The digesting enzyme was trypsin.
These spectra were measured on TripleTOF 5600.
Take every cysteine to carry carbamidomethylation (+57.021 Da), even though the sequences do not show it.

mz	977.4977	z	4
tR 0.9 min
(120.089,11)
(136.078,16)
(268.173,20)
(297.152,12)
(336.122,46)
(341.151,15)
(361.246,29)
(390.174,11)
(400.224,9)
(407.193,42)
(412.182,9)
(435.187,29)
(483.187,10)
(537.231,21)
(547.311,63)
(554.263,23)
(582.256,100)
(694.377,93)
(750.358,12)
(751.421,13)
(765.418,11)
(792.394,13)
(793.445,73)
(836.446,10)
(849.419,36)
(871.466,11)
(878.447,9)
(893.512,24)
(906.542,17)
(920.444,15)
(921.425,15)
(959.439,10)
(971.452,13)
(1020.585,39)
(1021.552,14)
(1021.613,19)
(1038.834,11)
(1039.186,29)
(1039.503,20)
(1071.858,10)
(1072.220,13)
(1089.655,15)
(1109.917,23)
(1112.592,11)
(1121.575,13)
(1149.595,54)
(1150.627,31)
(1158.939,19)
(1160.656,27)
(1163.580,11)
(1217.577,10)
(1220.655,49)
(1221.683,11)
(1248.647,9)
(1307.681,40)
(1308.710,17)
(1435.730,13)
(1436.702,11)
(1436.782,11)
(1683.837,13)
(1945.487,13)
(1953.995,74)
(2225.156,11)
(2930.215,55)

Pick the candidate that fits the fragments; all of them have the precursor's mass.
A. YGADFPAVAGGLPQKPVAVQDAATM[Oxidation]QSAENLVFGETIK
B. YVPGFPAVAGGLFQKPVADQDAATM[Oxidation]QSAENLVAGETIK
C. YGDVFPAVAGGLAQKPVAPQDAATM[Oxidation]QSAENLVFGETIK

C - YGDVFPAVAGGLAQKPVAPQDAATM[Oxidation]QSAENLVFGETIK. b and y ions matched in the spectrum: 13 for A, 3 for B and 20 for C.

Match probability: 0.99
Identified fragments: [(136.078, "imm(Y)"), (336.122, "b3"), (361.246, "y3"), (407.193, "a4"), (412.182, "APQD internal"), (435.187, "b4"), (547.311, "y5"), (554.263, "a5"), (582.256, "b5"), (694.377, "y6"), (750.358, "b7"), (793.445, "y7"), (849.419, "b8"), (871.466, "b18²⁺"), (906.542, "y8"), (920.444, "b9"), (1020.585, "y9"), (1112.592, "b23²⁺"), (1149.595, "y10"), (1220.655, "y11"), (1248.647, "y37³⁺"), (1307.681, "y12"), (1435.730, "y13"), (1683.837, "y15"), (1953.995, "prec²⁺")]